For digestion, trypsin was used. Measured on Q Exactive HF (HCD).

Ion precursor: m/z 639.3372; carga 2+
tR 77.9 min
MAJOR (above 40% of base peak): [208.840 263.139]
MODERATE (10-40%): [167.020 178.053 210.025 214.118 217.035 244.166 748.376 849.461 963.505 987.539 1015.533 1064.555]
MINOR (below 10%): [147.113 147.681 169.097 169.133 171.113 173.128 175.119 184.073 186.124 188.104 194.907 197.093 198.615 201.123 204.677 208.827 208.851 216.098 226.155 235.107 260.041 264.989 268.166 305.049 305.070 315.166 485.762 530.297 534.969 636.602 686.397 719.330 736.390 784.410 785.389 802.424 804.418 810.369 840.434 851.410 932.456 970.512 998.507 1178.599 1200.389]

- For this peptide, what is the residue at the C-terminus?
  Phenylalanine, written F.

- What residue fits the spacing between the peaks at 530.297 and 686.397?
  Subtraction gives 156.100, which matches the residue mass of arginine (R) (156.101).

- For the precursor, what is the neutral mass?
  1276.660 Da, from (m/z − 1.00728) × 2.

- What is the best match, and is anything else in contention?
  VNTNYRPGLPF (99%)

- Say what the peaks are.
  263.139 → y_2
1064.555 → y_9
987.539 → a_9
1015.533 → b_9
214.118 → b_2
963.505 → y_8
849.461 → y_7
748.376 → b_6
686.397 → y_6
1178.599 → y_10
998.507 → b_9-NH3
197.093 → b_2-NH3
530.297 → y_5
216.098 → int NT
315.166 → b_3
171.113 → int GL
188.104 → int NT-CO
186.124 → a_2
268.166 → int PGL

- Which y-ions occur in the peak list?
  y2, y5, y6, y7, y8, y9 and y10.